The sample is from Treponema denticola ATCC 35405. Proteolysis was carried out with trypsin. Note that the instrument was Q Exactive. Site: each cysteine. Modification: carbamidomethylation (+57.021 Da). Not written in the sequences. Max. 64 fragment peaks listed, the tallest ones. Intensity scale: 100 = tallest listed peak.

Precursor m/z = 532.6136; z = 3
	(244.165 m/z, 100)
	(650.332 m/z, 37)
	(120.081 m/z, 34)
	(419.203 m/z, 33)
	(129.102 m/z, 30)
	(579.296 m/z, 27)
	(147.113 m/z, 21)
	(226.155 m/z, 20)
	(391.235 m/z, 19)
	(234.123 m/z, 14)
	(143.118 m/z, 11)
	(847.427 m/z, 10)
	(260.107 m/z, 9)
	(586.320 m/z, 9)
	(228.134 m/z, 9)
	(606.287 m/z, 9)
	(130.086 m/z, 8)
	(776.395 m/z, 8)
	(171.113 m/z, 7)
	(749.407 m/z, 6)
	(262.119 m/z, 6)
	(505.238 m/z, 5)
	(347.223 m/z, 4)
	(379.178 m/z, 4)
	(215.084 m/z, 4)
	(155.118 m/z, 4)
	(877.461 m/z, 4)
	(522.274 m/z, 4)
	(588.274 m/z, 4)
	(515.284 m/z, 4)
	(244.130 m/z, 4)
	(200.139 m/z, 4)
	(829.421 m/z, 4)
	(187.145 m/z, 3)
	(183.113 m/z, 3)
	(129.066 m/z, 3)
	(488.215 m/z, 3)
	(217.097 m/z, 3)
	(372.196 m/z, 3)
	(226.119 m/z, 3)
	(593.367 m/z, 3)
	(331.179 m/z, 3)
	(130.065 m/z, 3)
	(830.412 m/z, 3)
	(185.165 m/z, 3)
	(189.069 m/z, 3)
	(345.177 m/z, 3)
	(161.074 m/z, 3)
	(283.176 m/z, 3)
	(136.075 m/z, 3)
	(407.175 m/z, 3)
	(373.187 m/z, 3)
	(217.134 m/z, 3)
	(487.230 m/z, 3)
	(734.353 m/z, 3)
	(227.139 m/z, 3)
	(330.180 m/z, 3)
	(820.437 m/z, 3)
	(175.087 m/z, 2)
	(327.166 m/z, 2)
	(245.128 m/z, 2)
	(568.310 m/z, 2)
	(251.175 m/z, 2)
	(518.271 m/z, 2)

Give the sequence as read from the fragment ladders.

The precursor ion (m/z 532.6136, charge 3+) has a neutral mass of 1594.819 Da.

y series (read from the C-terminus; start 19.018, water plus a proton):
y1 147.113: +128.095 = K
y2 244.165: +97.052 = P
y3 391.235: +147.070 = F
y4 522.274: +131.039 = M
y5 579.296: +57.022 = G
y6 650.332: +71.036 = A
y7 749.407: +99.075 = V
y8 820.437: +71.030 = A
y9 877.461: +57.024 = G
Last y -> MH+ (whole peptide): 718.37 = a gap of unknown composition

The b series goes from the N-terminus, and its starting value is a proton (1.007):
b2 262.119: +261.112 = possibly F + N (order not shown)
b4 505.238: +243.119 = possibly D + K, or G + W, or R + S (order not shown)
b5 606.287: +101.049 = T
b7 776.395: +170.108 = possibly A + V, or G + L/I (order not shown)
b8 847.427: +71.032 = A

The complement of y 877.461 lies 113.09 from b 606.287: L/I

So far the sequence reads <gap 261.112><gap 243.119>TLGAVAGMFPK, with masses in place of the unread parts. L = Leu or Ile.

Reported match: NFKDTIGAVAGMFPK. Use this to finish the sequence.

Gap 261.112 -> NF (261.111)
Gap 243.119 -> KD (243.122)
Whole peptide: calculated 1594.818 Da, measured 1594.819.

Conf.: confident, 99%
Marked peaks: 120.08 imm F, 129.07 int GA, 129.10 y1-H2O, 130.09 y1-NH3, 143.12 int IG-CO, 147.11 y1, 161.07 int GM-CO, 171.11 int IG, 189.07 int GM, 217.13 int FP-CO, 226.16 y2-H2O, 227.14 y2-NH3, 228.13 int GAV, 234.12 a2, 244.13 int KD, 244.17 y2, 245.13 int FP, 260.11 int AGM, 262.12 b2, 327.17 int KDT-H2O, 345.18 int KDT, 373.19 b3-NH3, 391.24 y3, 407.18 int AGMF, 487.23 b4-H2O, 488.22 b4-NH3, 505.24 b4, 522.27 y4, 579.30 y5, 588.27 b5-H2O, 606.29 b5, 650.33 y6, 749.41 y7, 776.40 b7, 820.44 y8, 829.42 b8-H2O, 847.43 b8, 877.46 y9